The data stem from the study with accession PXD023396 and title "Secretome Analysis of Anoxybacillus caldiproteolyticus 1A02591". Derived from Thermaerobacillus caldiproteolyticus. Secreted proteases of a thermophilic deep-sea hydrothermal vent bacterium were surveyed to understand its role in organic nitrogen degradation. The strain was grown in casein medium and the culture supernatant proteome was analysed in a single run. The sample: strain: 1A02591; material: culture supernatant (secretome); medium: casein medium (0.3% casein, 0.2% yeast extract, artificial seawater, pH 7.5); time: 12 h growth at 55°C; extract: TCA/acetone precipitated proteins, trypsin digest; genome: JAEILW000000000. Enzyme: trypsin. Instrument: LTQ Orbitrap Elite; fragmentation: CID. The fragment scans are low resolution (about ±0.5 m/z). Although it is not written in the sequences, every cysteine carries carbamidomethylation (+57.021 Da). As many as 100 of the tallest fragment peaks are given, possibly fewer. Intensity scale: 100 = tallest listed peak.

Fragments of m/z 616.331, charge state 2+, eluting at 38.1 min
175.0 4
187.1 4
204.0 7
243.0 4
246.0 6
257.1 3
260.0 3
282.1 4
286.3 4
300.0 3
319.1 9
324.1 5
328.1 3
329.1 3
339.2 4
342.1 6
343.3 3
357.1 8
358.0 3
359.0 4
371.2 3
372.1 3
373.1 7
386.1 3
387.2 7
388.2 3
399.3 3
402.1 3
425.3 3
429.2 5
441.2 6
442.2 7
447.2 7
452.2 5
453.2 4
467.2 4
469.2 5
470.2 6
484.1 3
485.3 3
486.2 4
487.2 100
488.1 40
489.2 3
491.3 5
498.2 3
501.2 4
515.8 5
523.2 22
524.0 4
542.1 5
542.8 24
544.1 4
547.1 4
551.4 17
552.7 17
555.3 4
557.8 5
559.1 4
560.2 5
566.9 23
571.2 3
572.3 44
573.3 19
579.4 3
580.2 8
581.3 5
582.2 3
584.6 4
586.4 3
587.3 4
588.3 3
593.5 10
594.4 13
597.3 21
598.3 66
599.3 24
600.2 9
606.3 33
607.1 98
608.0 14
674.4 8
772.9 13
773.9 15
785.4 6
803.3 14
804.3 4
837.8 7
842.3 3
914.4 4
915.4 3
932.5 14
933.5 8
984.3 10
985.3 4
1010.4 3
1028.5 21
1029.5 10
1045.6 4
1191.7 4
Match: VSLEENIKN(deam)GK - near certain
Calculated monoisotopic mass: 1230.6456 Da | Explained intensity: 26% | Bond coverage: 9 of 10 | Species: Thermaerobacillus caldiproteolyticus | Residues whose order the peaks leave open: G10-K11
Ion assignments: 204.0 is y2, 282.1 is b3-H2O, 300.0 is b3, 319.1 is y3, 447.2 is y4, 523.2 is y9(2+), 560.2 is y5, 566.9 is y10(2+), 607.1 is prec-H2O(2+), 674.4 is y6, 803.3 is y7, 804.3 is y7 M+1, 914.4 is y8-H2O, 932.5 is y8, 933.5 is y8 M+1, 1028.5 is b9, 1029.5 is b9 M+1, 1045.6 is y9